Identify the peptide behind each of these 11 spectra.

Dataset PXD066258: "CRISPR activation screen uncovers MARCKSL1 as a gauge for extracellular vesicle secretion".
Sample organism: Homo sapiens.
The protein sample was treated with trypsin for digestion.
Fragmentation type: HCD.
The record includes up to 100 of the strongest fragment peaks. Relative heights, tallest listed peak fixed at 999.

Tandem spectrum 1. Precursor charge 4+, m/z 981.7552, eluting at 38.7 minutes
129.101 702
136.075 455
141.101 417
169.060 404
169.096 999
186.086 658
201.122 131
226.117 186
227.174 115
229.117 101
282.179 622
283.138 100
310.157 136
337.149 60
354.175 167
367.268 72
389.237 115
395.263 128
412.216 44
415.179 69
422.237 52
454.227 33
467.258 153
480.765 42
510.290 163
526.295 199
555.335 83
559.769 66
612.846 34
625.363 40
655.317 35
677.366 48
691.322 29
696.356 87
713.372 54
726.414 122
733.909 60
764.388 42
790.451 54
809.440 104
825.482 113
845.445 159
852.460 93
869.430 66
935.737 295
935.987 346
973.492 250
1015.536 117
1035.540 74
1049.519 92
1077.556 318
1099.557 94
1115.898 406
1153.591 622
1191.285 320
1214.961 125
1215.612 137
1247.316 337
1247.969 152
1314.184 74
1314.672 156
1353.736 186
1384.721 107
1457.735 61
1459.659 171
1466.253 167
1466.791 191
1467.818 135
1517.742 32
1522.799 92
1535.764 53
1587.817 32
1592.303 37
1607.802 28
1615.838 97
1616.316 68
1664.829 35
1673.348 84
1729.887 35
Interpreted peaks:
129.101 y1-H2O
136.075 immonium Y
169.060 b2-NH3
186.086 b2
282.179 PAI internal
283.138 b3
337.149 b4-NH3
354.175 b4
389.237 y3
395.263 PAII internal
415.179 IDGE internal
467.258 b5
510.290 PAIID internal
526.295 y4
555.335 y10(2+)
612.846 y11(2+)
625.363 y5
677.366 y12(2+)
726.414 y6
733.909 y13(2+)
790.451 y14(2+)
825.482 y7
1099.557 y19(2+)
1353.736 y12
Proposed sequence: GQPAIIDGELYNEVKVEESSWLIEDGKVVTVHLEK
Posterior probability: 0.90
Close rivals: -
Modified residues: none
Calculated mass: 3923.0204 Da
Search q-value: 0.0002

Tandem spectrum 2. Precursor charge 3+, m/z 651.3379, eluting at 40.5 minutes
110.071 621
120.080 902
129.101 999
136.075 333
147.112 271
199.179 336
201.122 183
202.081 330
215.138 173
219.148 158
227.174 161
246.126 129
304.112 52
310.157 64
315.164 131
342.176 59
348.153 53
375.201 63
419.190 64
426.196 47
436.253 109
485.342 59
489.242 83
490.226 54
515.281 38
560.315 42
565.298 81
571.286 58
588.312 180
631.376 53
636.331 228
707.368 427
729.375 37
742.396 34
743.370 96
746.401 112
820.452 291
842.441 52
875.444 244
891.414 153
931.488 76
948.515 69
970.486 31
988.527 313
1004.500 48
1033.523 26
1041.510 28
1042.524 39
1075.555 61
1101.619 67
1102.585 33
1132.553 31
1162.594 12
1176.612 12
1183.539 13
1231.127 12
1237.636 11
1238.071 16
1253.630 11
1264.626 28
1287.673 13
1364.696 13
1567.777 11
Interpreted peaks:
120.080 immonium F
129.101 y1-H2O
147.112 y1
201.122 y2-NH3
219.148 a2
304.112 TSD internal
310.157 y6-NH3(2+)
315.164 NVT internal
342.176 VQN internal
348.153 AEF internal
375.201 b3
419.190 AAEF internal
436.253 y4
489.242 b4
560.315 a5
565.298 y5
571.286 b5-NH3
588.312 b5
636.331 y6
707.368 y7
820.452 y8
891.414 b8
931.488 y9-NH3
948.515 y9
1004.500 b9
1132.553 b10
1176.612 y11
1364.696 y13
Proposed sequence: FVQNVTSDLQLAAEFAAK
Posterior probability: 0.99
Close rivals: -
Modified residues: none
Calculated mass: 1951.0051 Da
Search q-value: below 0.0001

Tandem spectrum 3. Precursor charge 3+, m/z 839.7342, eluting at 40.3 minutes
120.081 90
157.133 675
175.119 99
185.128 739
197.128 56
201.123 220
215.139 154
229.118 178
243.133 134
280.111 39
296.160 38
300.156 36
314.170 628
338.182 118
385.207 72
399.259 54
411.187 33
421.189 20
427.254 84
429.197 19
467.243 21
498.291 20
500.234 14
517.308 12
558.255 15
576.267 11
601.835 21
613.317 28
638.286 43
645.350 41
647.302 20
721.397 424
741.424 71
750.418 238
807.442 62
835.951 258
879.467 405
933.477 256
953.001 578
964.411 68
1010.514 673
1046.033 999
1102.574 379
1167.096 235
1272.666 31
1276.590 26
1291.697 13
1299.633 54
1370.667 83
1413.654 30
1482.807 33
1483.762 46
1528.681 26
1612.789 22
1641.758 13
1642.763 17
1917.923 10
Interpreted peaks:
120.081 immonium F
175.119 y1
201.123 a2
229.118 b2
338.182 y2
638.286 y5
964.411 y7
1276.590 y10
1413.654 y11
1528.681 y12
1641.758 y13
1642.763 y13 iso1
Proposed sequence: DLVC(+57.02)FLQLDHVNVYYGQDYR
Posterior probability: 0.90
Close rivals: -
Modified residues: carbamidomethylation on C4
Calculated mass: 2516.1794 Da
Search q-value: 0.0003

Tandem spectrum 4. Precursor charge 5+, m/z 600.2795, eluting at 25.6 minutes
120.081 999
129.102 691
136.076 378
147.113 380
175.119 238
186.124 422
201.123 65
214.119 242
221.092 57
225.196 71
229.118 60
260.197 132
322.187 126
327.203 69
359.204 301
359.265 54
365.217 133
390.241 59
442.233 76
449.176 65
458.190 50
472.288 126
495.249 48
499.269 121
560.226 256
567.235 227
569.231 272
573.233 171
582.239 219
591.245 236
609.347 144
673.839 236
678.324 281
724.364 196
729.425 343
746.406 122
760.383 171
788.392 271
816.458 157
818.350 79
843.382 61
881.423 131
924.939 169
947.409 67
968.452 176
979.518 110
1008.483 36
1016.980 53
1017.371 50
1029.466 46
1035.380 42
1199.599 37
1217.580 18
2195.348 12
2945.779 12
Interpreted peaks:
120.081 immonium F
175.119 y1
186.124 a2
201.123 LD-CO internal
214.119 b2
229.118 LD internal
327.203 b3
359.204 y3
442.233 b4
458.190 PSSGE internal
472.288 y4
609.347 y5
673.839 y11(2+)
678.324 y19(3+)
724.364 y12(2+)
746.406 y6
788.392 y14(2+)
818.350 b8
881.423 y16(2+)
924.939 y17(2+)
947.409 b9-H2O
968.452 y18(2+)
1016.980 y19(2+)
1199.599 y10
Proposed sequence: NVLDSSSDFPSSGEGATFTQSHHHLPSR
Posterior probability: 0.99
Close rivals: -
Modified residues: none
Calculated mass: 2996.3649 Da
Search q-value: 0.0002

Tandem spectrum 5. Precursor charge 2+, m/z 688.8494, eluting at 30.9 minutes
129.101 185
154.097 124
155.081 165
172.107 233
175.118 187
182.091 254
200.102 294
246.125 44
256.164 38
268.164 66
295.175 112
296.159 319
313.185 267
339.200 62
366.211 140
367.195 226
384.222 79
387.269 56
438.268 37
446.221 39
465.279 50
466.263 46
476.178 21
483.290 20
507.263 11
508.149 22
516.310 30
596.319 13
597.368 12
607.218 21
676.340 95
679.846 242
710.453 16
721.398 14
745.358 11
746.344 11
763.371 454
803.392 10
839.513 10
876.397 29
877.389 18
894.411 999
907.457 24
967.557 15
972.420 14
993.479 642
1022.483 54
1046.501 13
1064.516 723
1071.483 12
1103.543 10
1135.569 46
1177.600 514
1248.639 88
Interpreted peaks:
172.107 a2
175.118 y1
182.091 b2-H2O
200.102 b2
256.164 ALA internal
295.175 b3-H2O
296.159 b3-NH3
313.185 b3
366.211 b4-H2O
367.195 b4-NH3
384.222 b4
387.269 y3
465.279 b5-H2O
466.263 b5-NH3
476.178 SC(+57.02)EV internal
483.290 b5
508.149 MSC(+57.02)E internal
516.310 y4
596.319 b6-H2O
676.340 y5
679.846 parent-H2O(2+)
745.358 y6-H2O
746.344 y6-NH3
763.371 y6
876.397 y7-H2O
877.389 y7-NH3
894.411 y7
972.420 b9-H2O
993.479 y8
1046.501 y9-H2O
1064.516 y9
1071.483 b10-H2O
1177.600 y10
1248.639 y11
Proposed sequence: QALAVMSC(+57.02)EVLR
Posterior probability: 0.99
Close rivals: -
Modified residues: carbamidomethylation on C8
Calculated mass: 1375.6952 Da
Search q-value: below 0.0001

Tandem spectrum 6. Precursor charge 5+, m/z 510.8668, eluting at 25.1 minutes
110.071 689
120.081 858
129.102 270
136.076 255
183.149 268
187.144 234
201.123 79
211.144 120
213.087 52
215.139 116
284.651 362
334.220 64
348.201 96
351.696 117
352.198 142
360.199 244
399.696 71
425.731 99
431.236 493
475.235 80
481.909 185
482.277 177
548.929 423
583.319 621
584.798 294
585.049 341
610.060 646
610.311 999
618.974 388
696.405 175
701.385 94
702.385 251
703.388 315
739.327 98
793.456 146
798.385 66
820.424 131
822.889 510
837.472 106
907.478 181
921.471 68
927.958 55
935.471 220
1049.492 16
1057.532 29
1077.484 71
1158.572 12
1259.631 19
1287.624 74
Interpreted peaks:
110.071 immonium H
120.081 immonium F
183.149 PL-CO internal
187.144 a2
211.144 PL internal
213.087 PD internal
215.139 b2
284.651 y5(2+)
360.199 y3
399.696 y7(2+)
431.236 y4
548.929 y14(3+)
618.974 y16(3+)
696.405 b6
793.456 b7
798.385 y7
822.889 y14(2+)
927.958 y16(2+)
Proposed sequence: ITLRPDPLPERSTFETEHAGQR
Posterior probability: 0.90
Close rivals: -
Modified residues: none
Calculated mass: 2549.2986 Da
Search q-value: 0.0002

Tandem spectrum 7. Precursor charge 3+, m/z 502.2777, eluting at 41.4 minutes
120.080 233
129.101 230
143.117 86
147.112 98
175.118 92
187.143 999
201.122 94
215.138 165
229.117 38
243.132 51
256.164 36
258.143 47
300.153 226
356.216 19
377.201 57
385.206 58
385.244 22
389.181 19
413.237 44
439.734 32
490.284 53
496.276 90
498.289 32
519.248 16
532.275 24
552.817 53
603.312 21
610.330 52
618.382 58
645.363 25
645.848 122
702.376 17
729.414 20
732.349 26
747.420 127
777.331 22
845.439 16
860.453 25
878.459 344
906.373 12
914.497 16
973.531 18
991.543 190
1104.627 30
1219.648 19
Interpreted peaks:
129.101 y1-H2O
147.112 y1
187.143 a2
201.122 DI-CO internal
215.138 b2
229.117 DI internal
258.143 y2-H2O
300.153 LAD internal
377.201 y3
389.181 MEK internal
413.237 LADI internal
439.734 y7(2+)
490.284 y4
496.276 y8(2+)
552.817 y9(2+)
610.330 y10(2+)
618.382 y5
645.848 y11(2+)
729.414 y6-H2O
747.420 y6
860.453 y7-H2O
878.459 y7
973.531 y8-H2O
991.543 y8
1104.627 y9
1219.648 y10
Proposed sequence: TLADIIMEKLTEK
Posterior probability: 0.99
Close rivals: -
Modified residues: none
Calculated mass: 1503.8218 Da
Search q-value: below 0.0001

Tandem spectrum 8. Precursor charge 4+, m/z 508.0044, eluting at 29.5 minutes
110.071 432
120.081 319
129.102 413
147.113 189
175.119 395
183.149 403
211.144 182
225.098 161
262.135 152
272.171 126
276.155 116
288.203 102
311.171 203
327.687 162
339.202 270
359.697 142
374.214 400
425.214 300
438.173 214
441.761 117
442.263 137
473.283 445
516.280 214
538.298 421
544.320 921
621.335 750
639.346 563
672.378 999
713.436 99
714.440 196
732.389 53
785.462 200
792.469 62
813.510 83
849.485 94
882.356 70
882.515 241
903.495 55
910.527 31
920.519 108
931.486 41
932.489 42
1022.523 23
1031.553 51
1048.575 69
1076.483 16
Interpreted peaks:
110.071 immonium H
120.081 immonium F
129.102 y1-H2O
147.113 y1
276.155 y2
438.173 b4
516.280 y8-NH3(2+)
882.356 b8
903.495 y7-NH3
920.519 y7
1031.553 y8-NH3
1048.575 y8
Proposed sequence: GQHDLESDVQQQLFKEK
Posterior probability: 0.90
Close rivals: -
Modified residues: none
Calculated mass: 2027.9912 Da
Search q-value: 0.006

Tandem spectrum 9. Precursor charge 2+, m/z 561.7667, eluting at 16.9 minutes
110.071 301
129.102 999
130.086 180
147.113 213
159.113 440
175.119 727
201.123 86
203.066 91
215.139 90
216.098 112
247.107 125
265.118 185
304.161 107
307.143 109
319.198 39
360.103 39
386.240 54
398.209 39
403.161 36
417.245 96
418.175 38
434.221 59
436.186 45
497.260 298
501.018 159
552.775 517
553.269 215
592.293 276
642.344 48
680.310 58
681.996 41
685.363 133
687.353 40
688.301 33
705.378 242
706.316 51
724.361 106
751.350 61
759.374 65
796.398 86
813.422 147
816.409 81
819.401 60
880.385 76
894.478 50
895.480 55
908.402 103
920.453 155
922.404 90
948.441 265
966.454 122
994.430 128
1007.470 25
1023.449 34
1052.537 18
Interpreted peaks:
129.102 y1-H2O
130.086 y1-NH3
147.113 y1
307.143 y2
418.175 y3-H2O
436.186 y3
680.310 y5
687.353 b6
751.350 y6
880.385 y7
994.430 y8
Proposed sequence: KNEALMEC(+57.02)K
Posterior probability: 0.90
Close rivals: -
Modified residues: carbamidomethylation on C8
Calculated mass: 1121.5209 Da
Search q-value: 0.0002

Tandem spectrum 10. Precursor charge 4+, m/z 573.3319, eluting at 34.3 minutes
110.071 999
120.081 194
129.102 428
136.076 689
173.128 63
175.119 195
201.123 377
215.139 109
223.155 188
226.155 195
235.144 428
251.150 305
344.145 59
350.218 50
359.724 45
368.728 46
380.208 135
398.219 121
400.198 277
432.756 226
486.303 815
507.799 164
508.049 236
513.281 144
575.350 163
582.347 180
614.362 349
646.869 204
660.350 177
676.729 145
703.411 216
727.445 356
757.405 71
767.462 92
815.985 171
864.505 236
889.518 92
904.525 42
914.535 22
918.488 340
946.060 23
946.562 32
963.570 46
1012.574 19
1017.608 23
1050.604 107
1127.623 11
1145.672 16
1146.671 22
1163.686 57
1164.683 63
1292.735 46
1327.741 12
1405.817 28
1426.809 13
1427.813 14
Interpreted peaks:
110.071 immonium H
120.081 immonium F
136.076 immonium Y
173.128 LS-CO internal
175.119 y1
201.123 LS internal
215.139 IT internal
223.155 HL-CO internal
226.155 PK internal
235.144 a2
251.150 HL internal
350.218 VHL internal
398.219 HLF internal
400.198 b3
432.756 y7(2+)
486.303 y4
507.799 y17(4+)
508.049 y17(4+) iso1
513.281 b4
582.347 y10(2+)
614.362 y5
646.869 y11(2+)
660.350 b5
676.729 y17(3+)
703.411 y12(2+)
727.445 y6
757.405 b6
767.462 y13(2+)
815.985 y14(2+)
864.505 y7
889.518 y15(2+)
946.060 y16(2+)
946.562 y16(2+) iso1
963.570 y8
1050.604 y9
1127.623 b9
1145.672 y10-H2O
1146.671 y10-NH3
1163.686 y10
1164.683 y10 iso1
1292.735 y11
1327.741 b11
1405.817 y12
1426.809 b12
1427.813 b12 iso1
Proposed sequence: YVHLFPKLELSVHLQPITR
Posterior probability: 0.99
Close rivals: -
Modified residues: none
Calculated mass: 2289.2998 Da
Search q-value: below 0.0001

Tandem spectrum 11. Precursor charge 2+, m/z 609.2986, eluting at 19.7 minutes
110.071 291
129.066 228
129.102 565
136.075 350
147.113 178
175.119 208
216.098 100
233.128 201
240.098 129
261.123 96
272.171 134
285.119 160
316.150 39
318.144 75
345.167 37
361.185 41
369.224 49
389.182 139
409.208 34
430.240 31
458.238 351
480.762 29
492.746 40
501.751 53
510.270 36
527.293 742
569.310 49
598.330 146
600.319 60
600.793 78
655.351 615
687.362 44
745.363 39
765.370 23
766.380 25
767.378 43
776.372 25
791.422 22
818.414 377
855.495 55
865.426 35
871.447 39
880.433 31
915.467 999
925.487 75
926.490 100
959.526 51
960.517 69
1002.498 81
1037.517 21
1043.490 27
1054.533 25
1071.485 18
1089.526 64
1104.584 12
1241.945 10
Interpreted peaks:
129.066 b2
136.075 immonium Y
175.119 y1
216.098 b3
233.128 PY-CO internal
261.123 PY internal
272.171 y2
285.119 b4-H2O
318.144 PYG internal
389.182 PYGA internal
430.240 y4
458.238 y9(2+)
492.746 y10-H2O(2+)
501.751 y10(2+)
510.270 y5-NH3
527.293 y5
598.330 y6
655.351 y7
818.414 y8
915.467 y9
1002.498 y10
1089.526 y11
Proposed sequence: GASSPYGAPGTPR
Posterior probability: 0.99
Close rivals: -
Modified residues: none
Calculated mass: 1216.5836 Da
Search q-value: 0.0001